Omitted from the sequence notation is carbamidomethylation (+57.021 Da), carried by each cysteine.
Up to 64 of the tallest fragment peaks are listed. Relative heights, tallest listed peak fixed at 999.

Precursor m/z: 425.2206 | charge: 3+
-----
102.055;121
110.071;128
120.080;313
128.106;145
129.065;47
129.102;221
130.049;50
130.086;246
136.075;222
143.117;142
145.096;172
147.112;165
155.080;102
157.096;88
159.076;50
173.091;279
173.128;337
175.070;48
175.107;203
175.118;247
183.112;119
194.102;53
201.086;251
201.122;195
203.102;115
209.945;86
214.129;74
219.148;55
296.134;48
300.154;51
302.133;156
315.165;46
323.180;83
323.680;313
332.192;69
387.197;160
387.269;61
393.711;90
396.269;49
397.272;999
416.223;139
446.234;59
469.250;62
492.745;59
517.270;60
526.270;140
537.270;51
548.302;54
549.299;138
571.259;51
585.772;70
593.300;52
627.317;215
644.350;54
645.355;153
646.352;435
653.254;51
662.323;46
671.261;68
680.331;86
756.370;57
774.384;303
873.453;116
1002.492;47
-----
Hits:
1. VTAEVFTGHQGK, probability 0.99
Mods: none
Bonds covered: 9 of 11
From protein: ATP synthase subunit beta (LOC116305101, A0A6P8IV21)
Observed mass: 1272.640 Da
Residues the ladder does not order: V1-T2, Q10-G11
Identified fragments:
m/z 102.06: E immonium
m/z 110.07: H immonium
m/z 120.08: F immonium
m/z 129.10: y1-H2O
m/z 130.09: y1-NH3
m/z 147.11: y1
m/z 173.13: a2
m/z 183.11: b2-H2O
m/z 201.12: b2
m/z 296.13: internal-TGH
m/z 300.15: internal-AEV
m/z 302.13: internal-TAE
m/z 315.17: y3-NH3
m/z 332.19: y3
m/z 469.25: y4
m/z 492.75: y9-H2O++
m/z 526.27: y5
m/z 537.27: y10++
m/z 627.32: y6
m/z 756.37: y7-H2O
m/z 774.38: y7
m/z 873.45: y8
m/z 1002.49: y9

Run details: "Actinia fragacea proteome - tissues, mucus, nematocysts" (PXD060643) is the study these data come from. Sample: Actinia fragacea. Conditions of this sample: extract: SDT buffer protein extract, trypsin digest. Protein cleavage by trypsin. Acquisition: HCD on Q Exactive HF.